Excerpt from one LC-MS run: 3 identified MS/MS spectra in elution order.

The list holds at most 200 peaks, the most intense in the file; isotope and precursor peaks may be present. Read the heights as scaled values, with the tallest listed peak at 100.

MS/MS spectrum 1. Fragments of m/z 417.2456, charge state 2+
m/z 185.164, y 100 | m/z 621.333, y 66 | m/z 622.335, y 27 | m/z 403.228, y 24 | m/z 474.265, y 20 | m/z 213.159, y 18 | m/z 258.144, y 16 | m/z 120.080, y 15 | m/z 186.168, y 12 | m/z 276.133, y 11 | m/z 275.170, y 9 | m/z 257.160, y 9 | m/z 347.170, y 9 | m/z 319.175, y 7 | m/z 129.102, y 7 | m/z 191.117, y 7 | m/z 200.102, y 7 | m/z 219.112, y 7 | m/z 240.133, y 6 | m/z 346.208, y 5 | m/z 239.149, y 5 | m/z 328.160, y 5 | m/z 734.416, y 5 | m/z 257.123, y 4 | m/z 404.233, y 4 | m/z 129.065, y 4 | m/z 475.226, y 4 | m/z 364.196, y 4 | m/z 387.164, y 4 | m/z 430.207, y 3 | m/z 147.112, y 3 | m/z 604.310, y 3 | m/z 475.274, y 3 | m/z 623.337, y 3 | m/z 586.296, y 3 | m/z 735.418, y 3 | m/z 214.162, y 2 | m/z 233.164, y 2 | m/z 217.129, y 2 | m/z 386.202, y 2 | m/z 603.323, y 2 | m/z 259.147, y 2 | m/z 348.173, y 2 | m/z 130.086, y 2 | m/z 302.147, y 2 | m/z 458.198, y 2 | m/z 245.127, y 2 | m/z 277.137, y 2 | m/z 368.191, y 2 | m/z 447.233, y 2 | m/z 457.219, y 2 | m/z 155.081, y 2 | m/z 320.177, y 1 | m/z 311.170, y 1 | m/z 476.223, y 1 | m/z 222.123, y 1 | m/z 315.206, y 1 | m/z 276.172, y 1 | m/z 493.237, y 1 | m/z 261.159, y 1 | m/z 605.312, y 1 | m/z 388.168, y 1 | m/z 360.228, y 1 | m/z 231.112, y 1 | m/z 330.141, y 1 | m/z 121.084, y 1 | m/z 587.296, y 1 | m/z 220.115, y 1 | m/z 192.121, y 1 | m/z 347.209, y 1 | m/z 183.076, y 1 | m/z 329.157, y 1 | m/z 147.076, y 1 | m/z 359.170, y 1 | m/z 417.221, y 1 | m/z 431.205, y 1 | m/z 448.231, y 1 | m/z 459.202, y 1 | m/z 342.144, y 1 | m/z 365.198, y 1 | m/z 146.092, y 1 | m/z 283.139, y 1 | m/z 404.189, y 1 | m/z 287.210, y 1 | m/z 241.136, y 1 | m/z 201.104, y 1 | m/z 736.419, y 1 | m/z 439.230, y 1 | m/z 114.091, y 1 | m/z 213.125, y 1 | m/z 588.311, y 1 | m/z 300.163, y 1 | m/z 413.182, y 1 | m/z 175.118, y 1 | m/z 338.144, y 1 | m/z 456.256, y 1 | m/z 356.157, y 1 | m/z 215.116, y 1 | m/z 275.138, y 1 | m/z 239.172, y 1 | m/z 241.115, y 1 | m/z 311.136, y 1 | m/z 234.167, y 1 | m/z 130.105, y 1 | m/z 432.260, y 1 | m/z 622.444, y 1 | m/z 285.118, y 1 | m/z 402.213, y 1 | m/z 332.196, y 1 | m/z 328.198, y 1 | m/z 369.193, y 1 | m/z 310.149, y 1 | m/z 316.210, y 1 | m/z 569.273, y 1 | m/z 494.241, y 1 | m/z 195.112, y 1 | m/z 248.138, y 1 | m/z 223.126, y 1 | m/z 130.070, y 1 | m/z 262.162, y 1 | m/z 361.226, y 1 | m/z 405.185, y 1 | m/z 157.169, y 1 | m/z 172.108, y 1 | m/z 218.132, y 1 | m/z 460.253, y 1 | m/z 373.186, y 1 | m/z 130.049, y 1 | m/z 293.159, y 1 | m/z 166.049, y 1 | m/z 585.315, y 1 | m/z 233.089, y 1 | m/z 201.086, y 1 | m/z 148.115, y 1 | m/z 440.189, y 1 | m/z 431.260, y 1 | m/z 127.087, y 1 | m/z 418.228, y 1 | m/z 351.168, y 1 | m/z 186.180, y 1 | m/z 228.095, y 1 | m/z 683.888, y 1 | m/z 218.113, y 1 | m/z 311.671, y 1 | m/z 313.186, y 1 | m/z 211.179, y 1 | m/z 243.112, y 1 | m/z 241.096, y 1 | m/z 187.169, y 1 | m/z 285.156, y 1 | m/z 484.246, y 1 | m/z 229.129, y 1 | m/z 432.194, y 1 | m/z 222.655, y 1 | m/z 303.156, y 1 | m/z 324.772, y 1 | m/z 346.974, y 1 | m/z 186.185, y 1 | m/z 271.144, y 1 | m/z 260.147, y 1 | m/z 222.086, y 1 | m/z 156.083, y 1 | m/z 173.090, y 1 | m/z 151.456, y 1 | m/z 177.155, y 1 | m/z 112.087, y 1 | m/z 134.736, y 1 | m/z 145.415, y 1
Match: VIFAGAQK
Assignment confidence: very high
Next best: none
Backbone bonds with an ion: 7 of 7; Organism: Homo sapiens; Neutral mass: 832.477 Da; Residues whose order the peaks leave open: none
Ions assigned: 120.080 F immonium, 121.084 F immonium isotope, 129.065 int(AG), 129.102 y1-H2O, 130.070 int(AG) isotope, 130.086 y1-NH3, 147.112 y1, 148.115 y1 isotope, 172.108 int(AQ-CO), 185.164 a2, 186.168 a2 isotope, 187.169 a2 2nd isotope, 191.117 int(FA-CO), 192.121 int(FA-CO) isotope, 200.102 int(AQ), 201.104 int(AQ) isotope, 213.159 b2, 214.162 b2 isotope, 219.112 int(FA), 220.115 int(FA) isotope, 233.164 int(IF-CO), 234.167 int(IF-CO) isotope, 257.123 int(GAQ), 257.160 y2-H2O, 258.144 y2-NH3, 259.147 y2-NH3 isotope, 260.147 y2-NH3 2nd isotope, 261.159 int(IF), 262.162 int(IF) isotope, 275.170 y2, 276.133 int(FAG), 276.172 y2 isotope, 277.137 int(FAG) isotope, 311.170 y6 2+, 311.671 y6 2+ isotope, 328.160 int(AGAQ), 328.198 y3-H2O, 332.196 int(IFA), 346.208 y3, 347.170 int(FAGA), 347.209 y3 isotope, 348.173 int(FAGA) isotope, 360.228 b3, 386.202 y4-NH3, 403.228 y4, 404.233 y4 isotope, 431.260 b4, 474.265 y5, 604.310 y6-NH3, 605.312 y6-NH3 isotope, 621.333 y6, 622.335 y6 isotope, 623.337 y6 2nd isotope, 734.416 y7, 735.418 y7 isotope, 736.419 y7 2nd isotope

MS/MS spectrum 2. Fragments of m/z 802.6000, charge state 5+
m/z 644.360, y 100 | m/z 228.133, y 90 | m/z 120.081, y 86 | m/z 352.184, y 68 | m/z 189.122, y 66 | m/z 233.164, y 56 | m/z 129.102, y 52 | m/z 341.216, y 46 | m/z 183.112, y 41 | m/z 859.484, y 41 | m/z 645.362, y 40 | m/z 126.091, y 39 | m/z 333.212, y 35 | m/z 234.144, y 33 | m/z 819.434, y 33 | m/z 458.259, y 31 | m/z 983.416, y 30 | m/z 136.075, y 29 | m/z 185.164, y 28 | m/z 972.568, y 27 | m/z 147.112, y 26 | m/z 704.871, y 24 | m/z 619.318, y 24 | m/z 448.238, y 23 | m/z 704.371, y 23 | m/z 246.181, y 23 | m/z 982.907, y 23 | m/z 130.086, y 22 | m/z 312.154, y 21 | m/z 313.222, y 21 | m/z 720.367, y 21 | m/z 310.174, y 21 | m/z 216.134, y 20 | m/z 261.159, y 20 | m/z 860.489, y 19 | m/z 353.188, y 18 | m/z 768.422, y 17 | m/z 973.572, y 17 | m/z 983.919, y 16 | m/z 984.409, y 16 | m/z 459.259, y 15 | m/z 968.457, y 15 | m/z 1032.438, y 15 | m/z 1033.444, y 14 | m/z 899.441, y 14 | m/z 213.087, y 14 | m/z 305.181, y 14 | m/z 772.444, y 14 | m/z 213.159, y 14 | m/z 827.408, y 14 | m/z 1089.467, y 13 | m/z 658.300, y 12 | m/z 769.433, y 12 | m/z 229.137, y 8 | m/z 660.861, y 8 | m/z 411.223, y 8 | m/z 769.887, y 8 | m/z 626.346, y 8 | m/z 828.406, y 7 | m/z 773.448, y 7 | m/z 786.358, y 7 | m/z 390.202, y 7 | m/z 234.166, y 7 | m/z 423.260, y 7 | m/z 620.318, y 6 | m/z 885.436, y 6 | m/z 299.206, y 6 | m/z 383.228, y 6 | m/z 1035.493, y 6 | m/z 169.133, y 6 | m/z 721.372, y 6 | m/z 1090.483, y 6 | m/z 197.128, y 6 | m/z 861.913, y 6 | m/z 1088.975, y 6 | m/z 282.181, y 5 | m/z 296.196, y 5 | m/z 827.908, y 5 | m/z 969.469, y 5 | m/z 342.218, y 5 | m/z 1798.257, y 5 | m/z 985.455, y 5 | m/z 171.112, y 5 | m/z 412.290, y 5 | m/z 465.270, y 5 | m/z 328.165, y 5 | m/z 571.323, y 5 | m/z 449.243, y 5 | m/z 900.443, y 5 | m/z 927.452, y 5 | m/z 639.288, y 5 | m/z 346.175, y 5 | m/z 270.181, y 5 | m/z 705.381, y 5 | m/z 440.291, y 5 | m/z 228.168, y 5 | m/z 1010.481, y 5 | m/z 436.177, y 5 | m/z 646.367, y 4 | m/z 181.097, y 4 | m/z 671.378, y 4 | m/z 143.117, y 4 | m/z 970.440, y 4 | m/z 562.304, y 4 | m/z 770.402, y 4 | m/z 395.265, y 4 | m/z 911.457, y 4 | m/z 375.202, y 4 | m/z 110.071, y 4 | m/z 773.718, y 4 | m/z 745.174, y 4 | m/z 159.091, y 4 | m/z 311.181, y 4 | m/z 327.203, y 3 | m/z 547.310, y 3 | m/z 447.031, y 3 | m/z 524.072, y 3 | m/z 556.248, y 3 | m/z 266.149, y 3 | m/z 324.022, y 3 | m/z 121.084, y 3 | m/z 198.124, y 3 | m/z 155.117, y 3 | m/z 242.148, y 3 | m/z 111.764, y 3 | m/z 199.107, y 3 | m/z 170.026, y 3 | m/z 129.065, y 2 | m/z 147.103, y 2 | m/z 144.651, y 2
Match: [Carbamyl]-ETVHGVEFDFIPDVKGAVLVC[Carbamidomethyl]DMSSNFLSKPVDVSK
Assignment confidence: high
Next best: none
Backbone bonds with an ion: 13 of 35; Organism: Homo sapiens; Neutral mass: 4007.964 Da; Residues whose order the peaks leave open: E1-C21, S25-F27
Ions assigned: 110.071 H immonium, 120.081 F immonium, 121.084 F immonium isotope, 129.102 y1-H2O, 130.086 y1-NH3, 147.112 y1, 216.134 y2-H2O, 228.133 int(GAV), 229.137 int(GAV) isotope, 234.144 y2, 312.154 int(PDV), 333.212 y3, 341.216 int(GAVL), 342.218 int(GAVL) isotope, 375.202 int(NFL), 411.223 int(PVDV), 448.238 y4, 449.243 y4 isotope, 547.310 y5, 626.346 y6-H2O, 644.360 y6, 645.362 y6 isotope, 646.367 y6 2nd isotope, 660.861 y12 2+, 704.371 y13 2+, 704.871 y13 2+ isotope, 769.887 y14 2+, 772.444 y7, 773.448 y7 isotope, 827.408 y15 2+, 827.908 y15 2+ isotope, 828.406 y15 2+ 2nd isotope, 859.484 y8, 860.489 y8 isotope, 972.568 y9, 973.572 y9 isotope

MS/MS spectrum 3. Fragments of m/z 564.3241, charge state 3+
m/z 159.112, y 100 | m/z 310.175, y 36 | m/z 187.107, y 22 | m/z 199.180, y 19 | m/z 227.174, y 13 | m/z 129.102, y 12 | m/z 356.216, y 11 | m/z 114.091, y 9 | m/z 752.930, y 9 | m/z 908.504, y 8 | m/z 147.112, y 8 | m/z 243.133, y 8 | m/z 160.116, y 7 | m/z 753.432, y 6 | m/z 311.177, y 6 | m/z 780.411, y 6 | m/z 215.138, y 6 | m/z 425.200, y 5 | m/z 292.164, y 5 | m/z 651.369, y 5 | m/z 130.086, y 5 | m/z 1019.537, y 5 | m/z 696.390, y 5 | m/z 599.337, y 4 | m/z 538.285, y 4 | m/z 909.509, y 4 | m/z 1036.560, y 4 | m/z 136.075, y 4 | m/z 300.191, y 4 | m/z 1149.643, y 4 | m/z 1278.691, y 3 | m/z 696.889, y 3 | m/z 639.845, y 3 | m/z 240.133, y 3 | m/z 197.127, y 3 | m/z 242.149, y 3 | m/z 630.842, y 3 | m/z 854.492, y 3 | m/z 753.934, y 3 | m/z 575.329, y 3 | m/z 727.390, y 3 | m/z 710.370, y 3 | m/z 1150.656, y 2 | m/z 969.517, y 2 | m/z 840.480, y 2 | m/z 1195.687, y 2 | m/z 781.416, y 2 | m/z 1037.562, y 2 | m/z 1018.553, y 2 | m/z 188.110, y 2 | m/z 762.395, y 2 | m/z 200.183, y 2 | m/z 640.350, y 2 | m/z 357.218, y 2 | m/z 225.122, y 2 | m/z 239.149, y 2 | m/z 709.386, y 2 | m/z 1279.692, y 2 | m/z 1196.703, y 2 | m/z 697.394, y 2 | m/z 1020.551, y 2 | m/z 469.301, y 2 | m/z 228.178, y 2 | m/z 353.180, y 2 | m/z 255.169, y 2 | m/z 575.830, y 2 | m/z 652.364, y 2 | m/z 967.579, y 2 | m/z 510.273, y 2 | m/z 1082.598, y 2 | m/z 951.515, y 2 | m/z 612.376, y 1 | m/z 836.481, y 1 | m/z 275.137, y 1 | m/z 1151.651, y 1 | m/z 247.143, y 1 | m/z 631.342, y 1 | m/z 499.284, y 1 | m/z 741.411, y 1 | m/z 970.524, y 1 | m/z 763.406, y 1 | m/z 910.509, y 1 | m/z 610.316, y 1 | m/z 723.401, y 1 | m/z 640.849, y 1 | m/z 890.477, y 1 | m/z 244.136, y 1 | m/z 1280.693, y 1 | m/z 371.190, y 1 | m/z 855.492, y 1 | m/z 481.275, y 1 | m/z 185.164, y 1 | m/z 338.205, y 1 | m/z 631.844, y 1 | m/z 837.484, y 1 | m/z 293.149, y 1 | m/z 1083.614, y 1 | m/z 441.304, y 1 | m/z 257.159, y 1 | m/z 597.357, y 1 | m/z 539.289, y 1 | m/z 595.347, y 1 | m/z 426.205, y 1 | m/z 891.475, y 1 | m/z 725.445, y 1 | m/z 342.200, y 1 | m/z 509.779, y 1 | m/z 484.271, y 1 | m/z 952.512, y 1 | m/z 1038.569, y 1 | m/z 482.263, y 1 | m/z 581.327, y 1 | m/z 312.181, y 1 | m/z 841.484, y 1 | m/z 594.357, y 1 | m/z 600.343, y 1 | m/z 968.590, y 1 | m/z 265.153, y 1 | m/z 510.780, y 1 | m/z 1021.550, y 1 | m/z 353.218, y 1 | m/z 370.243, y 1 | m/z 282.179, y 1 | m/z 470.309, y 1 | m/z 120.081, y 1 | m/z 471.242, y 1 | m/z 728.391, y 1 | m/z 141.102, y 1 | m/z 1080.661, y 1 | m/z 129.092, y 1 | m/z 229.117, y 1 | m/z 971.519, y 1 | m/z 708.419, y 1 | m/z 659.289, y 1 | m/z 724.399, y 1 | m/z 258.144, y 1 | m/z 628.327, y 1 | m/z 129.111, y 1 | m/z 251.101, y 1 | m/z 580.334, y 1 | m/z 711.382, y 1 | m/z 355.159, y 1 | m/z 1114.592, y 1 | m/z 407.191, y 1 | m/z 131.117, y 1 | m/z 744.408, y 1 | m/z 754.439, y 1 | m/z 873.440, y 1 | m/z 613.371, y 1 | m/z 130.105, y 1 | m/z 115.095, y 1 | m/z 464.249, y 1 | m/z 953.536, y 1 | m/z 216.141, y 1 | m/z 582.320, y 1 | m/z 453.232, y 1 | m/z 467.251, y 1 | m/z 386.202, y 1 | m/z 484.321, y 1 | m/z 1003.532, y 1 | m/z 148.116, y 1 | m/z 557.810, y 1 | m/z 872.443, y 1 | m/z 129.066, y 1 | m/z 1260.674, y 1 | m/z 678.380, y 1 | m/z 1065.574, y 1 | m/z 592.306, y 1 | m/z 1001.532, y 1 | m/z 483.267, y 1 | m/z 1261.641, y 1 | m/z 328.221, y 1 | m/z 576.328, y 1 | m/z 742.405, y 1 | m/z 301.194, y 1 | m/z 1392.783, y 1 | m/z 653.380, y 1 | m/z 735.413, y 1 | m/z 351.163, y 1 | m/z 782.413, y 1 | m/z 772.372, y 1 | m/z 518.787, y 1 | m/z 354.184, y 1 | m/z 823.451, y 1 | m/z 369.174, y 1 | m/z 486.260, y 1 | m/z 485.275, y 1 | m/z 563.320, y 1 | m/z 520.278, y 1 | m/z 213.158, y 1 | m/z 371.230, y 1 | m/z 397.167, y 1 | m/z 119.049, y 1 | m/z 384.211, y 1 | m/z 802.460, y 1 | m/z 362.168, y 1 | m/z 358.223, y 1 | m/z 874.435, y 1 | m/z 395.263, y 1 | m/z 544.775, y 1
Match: SVLLEIQKELLDYK
Assignment confidence: very high
Next best: none
Backbone bonds with an ion: 13 of 13; Organism: Homo sapiens; Neutral mass: 1689.950 Da; Residues whose order the peaks leave open: none
Ions assigned: 129.102 y1-H2O, 130.086 y1-NH3, 130.105 y1-H2O isotope, 136.075 Y immonium, 147.112 y1, 148.116 y1 isotope, 159.112 a2, 160.116 a2 isotope, 185.164 int(VL-CO), 187.107 b2, 188.110 b2 isotope, 199.180 int(LL-CO), 200.183 int(LL-CO) isotope, 213.158 int(VL), 215.138 int(LE-CO), 216.141 int(LE-CO) isotope, 225.122 int(LE-H2O), 227.174 int(LL), 228.178 int(LL) isotope, 229.117 int(LD), 240.133 int(KE-H2O), 242.149 int(IQ), 243.133 int(LE), 244.136 int(LE) isotope, 257.159 int(QK), 258.144 int(KE), 282.179 b3-H2O, 292.164 y2-H2O, 293.149 y2-NH3, 300.191 b3, 301.194 b3 isotope, 310.175 y2, 311.177 y2 isotope, 312.181 y2 2nd isotope, 338.205 int(LLE-H2O), 342.200 int(LLD), 353.180 int(EIQ-H2O), 353.218 int(KEL-H2O), 354.184 int(EIQ-H2O) isotope, 356.216 int(LLE), 357.218 int(LLE) isotope, 358.223 int(LLE) 2nd isotope, 370.243 int(IQK), 371.190 int(EIQ), 371.230 int(KEL), 386.202 int(QKE), 395.263 b4-H2O, 407.191 y3-H2O, 425.200 y3, 426.205 y3 isotope, 469.301 int(LLEI), 470.309 int(LLEI) isotope, 471.242 int(ELLD), 484.271 int(LEIQ), 485.275 int(LEIQ) isotope, 499.284 int(EIQK), 509.779 y8-H2O 2+, 510.273 y8-NH3 2+, 518.787 y8 2+, 520.278 y4-H2O, 538.285 y4, 539.289 y4 isotope, 575.329 y9 2+, 575.830 y9 2+ isotope, 576.328 y9 2+ 2nd isotope, 630.842 y10-H2O 2+, 631.342 y10-H2O 2+ isotope, 631.844 y10-H2O 2+ 2nd isotope, 639.845 y10 2+, 640.350 y10 2+ isotope, 640.849 y10 2+ 2nd isotope, 651.369 y5, 696.390 y11 2+, 696.889 y11 2+ isotope, 697.394 y11 2+ 2nd isotope, 752.930 y12 2+, 753.432 y12 2+ isotope, 753.934 y12 2+ 2nd isotope, 754.439 y12 2+ 3rd isotope, 762.395 y6-H2O, 763.406 y6-H2O isotope, 780.411 y6, 781.416 y6 isotope, 782.413 y6 2nd isotope, 802.460 y13 2+, 908.504 y7, 909.509 y7 isotope, 910.509 y7 2nd isotope, 1018.553 y8-H2O, 1019.537 y8-NH3, 1036.560 y8, 1037.562 y8 isotope, 1038.569 y8 2nd isotope, 1149.643 y9, 1150.656 y9 isotope, 1151.651 y9 2nd isotope, 1260.674 y10-H2O, 1278.691 y10, 1279.692 y10 isotope, 1280.693 y10 2nd isotope

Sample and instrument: The sample was sourced from Homo sapiens. These are HCD spectra.